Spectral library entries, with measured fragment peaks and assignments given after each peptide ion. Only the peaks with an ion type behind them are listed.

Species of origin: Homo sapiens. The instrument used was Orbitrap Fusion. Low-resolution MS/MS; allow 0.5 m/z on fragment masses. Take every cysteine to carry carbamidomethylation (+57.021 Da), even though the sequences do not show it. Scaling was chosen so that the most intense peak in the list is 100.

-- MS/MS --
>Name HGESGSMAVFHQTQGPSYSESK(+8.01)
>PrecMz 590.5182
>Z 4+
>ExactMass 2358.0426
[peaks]
167.1   23 [a2]
195.1   40 [b2]
242.1   89 [y2]
324.2   24 [b3]
353.2   29 [y3-H2O]
371.1   22 [y3]
403.2   32 [y7^2+]
458.2   49 [y4]
468.2   31 [b5]
537.2   59 [b6-H2O]
555.2   100 [b6]
556.2   39 [b6 isotope]
621.3   51 [y5]
634.9   42 [b12^2+]
676.4   27 [b13-H2O^2+]
679.2   24 [y12^2+ or y19^3+]
685.2   23 [b13^2+]
686.2   69 [b7]
687.3   29 [b7 isotope]
708.4   63 [y6]
709.3   29 [y6 isotope]
757.3   53 [b8]
805.3   56 [y7]
806.4   28 [y7 isotope]
862.3   56 [y8]
863.3   22 [y8 isotope]
1003.4   22 [b10]
Assignment confidence: confident, 99%

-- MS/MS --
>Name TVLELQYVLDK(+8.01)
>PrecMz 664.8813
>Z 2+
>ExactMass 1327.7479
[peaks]
136.1   2 [immonium Y]
137.1   4 [y1-H2O]
155.1   6 [y1]
173.2   100 [a2]
201.1   38 [b2]
252.1   2 [y2-H2O]
270.1   10 [y2]
314.2   6 [b3]
383.2   13 [y3]
384.1   2 [y3 isotope]
425.2   2 [b4-H2O]
443.3   3 [b4]
482.3   12 [y4]
483.3   2 [y4 isotope]
645.3   15 [y5]
646.4   4 [y5 isotope]
755.4   3 [y6-H2O]
756.4   6 [y6-NH3]
757.4   2 [y6-NH3 isotope]
773.4   10 [y6]
774.4   3 [y6 isotope]
886.5   20 [y7]
887.4   9 [y7 isotope]
997.5   3 [y8-H2O]
1015.5   16 [y8]
1016.5   9 [y8 isotope]
1128.6   23 [y9]
1129.5   17 [y9 isotope]
Assignment confidence: confident, 99%

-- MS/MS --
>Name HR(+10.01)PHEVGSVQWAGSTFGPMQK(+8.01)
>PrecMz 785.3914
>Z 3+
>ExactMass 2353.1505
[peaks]
159.1   44 [immonium W]
266.1   15 [y2-NH3]
270.1   15 [b4^2+]
287.1   21 [b2-NH3]
304.2   43 [b2]
334.2   32 [b5^2+]
396.2   42 [y3-H2O]
412.2   99 [b7^2+]
414.2   20 [y3]
455.8   71 [b8^2+]
505.4   35 [b9^2+]
511.3   42 [y4]
513.7   20 [b14^3+]
568.3   56 [y5]
569.4   100 [b10^2+]
662.5   27 [b11^2+]
667.3   15 [b5]
715.4   32 [y6]
766.3   15 [b6 or y14^2+]
816.3   24 [y7]
892.4   23 [b8-H2O]
903.4   16 [y8]
960.4   75 [y9]
961.4   38 [y9 isotope]
1009.5   35 [b9]
1010.4   21 [b9 isotope]
1031.4   66 [y10]
1032.4   37 [y10 isotope]
1109.5   20 [y20^2+ or a10]
1137.5   48 [b10]
1138.5   33 [b10 isotope]
1217.5   37 [y11]
1218.5   29 [y11 isotope]
Assignment confidence: confident, 99%

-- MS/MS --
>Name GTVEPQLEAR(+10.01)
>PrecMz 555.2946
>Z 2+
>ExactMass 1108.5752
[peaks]
131.0   6 [a2]
141.0   5 [b2-H2O]
159.1   7 [b2]
185.1   10 [y1]
240.1   27 [b3-H2O]
256.1   14 [y2]
258.1   4 [b3]
362.3   25 [y6^2+]
369.1   3 [b4-H2O]
385.2   7 [y3]
498.3   12 [y4]
499.2   3 [y4 isotope]
609.4   3 [y5-NH3]
626.3   9 [y5]
705.3   5 [y6-H2O]
723.4   100 [y6]
724.3   36 [y6 isotope]
834.4   7 [y7-H2O]
852.4   19 [y7]
853.4   9 [y7 isotope]
951.5   6 [y8]
Assignment confidence: confident, 99%

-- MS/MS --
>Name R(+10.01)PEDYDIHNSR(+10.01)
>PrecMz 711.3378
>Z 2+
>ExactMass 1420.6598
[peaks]
167.0   19 [y1-H2O]
185.0   23 [y1]
508.2   22 [b4]
523.3   12 [y4]
575.9   11 [b9^2+]
628.4   26 [y10^2+]
636.3   56 [y5]
702.4   100 [p-H2O^2+]
751.4   8 [y6]
786.2   41 [b6]
787.2   14 [b6 isotope]
881.3   8 [b7-H2O]
899.3   17 [b7]
914.2   33 [y7]
915.2   22 [y7 isotope]
1238.4   8 [y10-NH3]
1255.5   20 [y10]
1256.5   15 [y10 isotope]
Assignment confidence: confident, 99%